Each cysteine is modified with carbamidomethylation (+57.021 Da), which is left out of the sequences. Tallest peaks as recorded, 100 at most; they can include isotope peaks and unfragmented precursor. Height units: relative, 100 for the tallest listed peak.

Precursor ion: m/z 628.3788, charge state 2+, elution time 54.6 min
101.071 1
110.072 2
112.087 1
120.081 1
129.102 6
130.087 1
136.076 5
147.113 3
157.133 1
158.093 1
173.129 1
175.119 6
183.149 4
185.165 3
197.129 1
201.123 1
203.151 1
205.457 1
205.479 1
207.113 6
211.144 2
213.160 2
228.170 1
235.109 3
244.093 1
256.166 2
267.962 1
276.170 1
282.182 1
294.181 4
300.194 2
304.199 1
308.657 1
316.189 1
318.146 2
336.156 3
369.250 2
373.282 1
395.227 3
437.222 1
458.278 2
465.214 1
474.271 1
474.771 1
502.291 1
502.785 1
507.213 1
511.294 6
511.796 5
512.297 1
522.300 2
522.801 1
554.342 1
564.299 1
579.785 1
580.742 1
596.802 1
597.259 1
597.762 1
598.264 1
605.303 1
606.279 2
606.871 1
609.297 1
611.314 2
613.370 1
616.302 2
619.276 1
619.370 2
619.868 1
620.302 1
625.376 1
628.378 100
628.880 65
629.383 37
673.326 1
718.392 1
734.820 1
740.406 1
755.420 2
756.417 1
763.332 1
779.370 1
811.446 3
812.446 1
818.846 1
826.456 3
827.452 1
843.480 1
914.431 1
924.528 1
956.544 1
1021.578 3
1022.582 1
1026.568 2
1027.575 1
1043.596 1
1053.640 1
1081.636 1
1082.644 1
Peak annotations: 175.119 y1 +R, 458.278 y4 +PSV, 843.480 y8, 1043.596 y10 +SI, 522.300 y10++, 213.160 b2 +LV, 300.194 b3 +S, 1081.636 b11, 158.093 y1-NH3, 755.420 y7-NH3, 826.456 y8-NH3, 1026.568 y10-NH3, 282.182 b3-H2O, 185.165 a2, 1053.640 a11, 619.370 parent-H2O++, 628.378 parent++, 112.087 immonium R-NH3, 522.801 y10++ iso1, 619.868 parent-H2O++ iso1, 628.880 parent++ iso1, 629.383 parent++ iso2, 756.417 y7-NH3 iso1, 1027.575 y10-NH3 iso1, 1082.644 b11 iso1
Proposed sequence: LVSIAGTRPSVR (confident, 99%)
Bonds covered: 5 of 11 | Protein match: Elongator complex protein 4 (ELP4, Q96EB1) | Protein's organism: Homo sapiens | Residues whose order the peaks leave open: L1-V2, A5-R8, P9-V11

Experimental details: Species: Homo sapiens. The peptides come from proteins digested with trypsin. Instrument: Q Exactive HF, HCD.